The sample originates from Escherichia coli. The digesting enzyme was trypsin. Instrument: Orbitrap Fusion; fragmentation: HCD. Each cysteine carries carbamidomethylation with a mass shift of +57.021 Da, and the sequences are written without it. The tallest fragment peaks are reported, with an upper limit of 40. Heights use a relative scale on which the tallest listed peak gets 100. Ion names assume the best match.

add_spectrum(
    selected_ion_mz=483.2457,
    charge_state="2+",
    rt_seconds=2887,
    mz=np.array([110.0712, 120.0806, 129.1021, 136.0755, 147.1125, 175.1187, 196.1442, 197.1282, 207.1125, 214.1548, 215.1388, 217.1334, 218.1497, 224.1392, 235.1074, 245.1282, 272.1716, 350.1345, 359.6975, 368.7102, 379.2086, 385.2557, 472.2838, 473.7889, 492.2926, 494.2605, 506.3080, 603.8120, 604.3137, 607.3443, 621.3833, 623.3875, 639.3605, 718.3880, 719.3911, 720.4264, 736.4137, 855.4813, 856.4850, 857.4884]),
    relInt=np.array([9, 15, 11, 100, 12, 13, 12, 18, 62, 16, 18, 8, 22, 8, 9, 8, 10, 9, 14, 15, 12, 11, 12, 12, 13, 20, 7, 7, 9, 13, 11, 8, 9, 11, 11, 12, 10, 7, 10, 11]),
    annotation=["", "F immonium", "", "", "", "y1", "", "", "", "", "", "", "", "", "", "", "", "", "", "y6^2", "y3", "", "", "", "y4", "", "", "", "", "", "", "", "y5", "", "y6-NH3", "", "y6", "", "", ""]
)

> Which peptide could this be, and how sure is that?
* GGDPFIFGR, 0.99

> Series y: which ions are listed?
y1, y3, y4, y5 and y6.

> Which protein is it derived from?
Siroheme synthase (cysG, P0AEA9), residues 301 to 309.